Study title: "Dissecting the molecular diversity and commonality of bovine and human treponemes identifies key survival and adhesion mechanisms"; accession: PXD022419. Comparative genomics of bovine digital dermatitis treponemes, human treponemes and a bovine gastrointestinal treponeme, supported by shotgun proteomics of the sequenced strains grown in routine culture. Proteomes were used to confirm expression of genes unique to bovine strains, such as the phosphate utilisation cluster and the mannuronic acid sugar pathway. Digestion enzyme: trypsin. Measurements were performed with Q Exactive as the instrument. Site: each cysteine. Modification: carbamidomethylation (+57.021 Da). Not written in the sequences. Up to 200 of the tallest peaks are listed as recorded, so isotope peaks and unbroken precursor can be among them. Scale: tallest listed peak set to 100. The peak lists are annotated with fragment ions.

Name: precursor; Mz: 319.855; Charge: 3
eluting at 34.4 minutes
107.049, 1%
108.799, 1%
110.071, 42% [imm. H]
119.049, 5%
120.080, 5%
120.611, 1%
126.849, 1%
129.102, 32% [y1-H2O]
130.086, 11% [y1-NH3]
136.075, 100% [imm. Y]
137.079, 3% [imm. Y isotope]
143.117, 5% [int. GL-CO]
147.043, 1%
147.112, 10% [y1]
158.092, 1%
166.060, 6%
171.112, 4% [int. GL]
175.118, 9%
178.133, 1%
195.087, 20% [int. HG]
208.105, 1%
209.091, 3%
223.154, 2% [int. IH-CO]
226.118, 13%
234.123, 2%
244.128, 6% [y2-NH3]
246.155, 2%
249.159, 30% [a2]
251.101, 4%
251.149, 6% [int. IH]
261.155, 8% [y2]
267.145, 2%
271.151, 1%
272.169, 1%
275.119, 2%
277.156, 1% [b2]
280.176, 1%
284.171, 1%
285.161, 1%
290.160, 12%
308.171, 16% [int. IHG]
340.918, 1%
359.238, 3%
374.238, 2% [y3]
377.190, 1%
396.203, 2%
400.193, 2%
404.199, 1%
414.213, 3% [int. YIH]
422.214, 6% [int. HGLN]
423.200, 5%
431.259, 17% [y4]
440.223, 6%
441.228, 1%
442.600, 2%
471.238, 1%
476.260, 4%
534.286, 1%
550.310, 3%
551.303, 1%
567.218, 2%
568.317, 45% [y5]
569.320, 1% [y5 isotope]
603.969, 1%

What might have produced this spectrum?
LYIHGLNK - confident, 99%

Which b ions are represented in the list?
b2.

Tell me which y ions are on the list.
y1, y2, y3, y4 and y5.

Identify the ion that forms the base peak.
The ion observed at m/z 136.075 is imm. Y. It represents the immonium ion of tyrosine.

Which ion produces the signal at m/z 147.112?
m/z 147.112, ion y1, the last residue (K), charge 1+.